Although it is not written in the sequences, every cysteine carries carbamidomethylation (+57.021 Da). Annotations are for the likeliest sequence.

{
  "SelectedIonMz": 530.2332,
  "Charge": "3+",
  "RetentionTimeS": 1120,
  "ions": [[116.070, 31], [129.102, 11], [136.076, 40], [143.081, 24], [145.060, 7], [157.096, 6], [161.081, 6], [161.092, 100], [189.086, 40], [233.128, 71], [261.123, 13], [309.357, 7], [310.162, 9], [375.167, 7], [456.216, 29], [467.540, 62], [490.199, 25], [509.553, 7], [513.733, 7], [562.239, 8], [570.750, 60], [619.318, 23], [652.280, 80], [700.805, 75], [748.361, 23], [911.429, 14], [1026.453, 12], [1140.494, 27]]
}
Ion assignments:
- 136.08: immonium Y
- 145.06: y2-H2O
- 161.09: a2
- 189.09: b2
- 233.13: internal PY-CO
- 261.12: internal PY
- 310.16: y6++
- 375.17: internal PYN
- 456.22: y8++
- 467.54: y12+++
- 513.73: y9++
- 562.24: y10-NH3++
- 570.75: y10++
- 619.32: y6
- 652.28: y11++
- 700.81: y12++
- 748.36: y7
- 911.43: y8
- 1026.45: y9
- 1140.49: y10
Proposed peptide: TSPYNDYEGRKDGS [0.99]
Modified residues: none
Mass error: -1.5 ppm
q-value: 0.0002
Organism: Canis lupus
Precursor neutral mass: 1587.678 Da

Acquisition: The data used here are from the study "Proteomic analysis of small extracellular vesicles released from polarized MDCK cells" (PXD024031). The sample was obtained from Canis lupus familiaris. Recorded for this sample: strain: MDCK; material: small extracellular vesicles (100,000 g pellet) from conditioned medium; medium: culture medium without fetal bovine serum. The proteins were cleaved with trypsin. Mass spectrometer used: Q Exactive.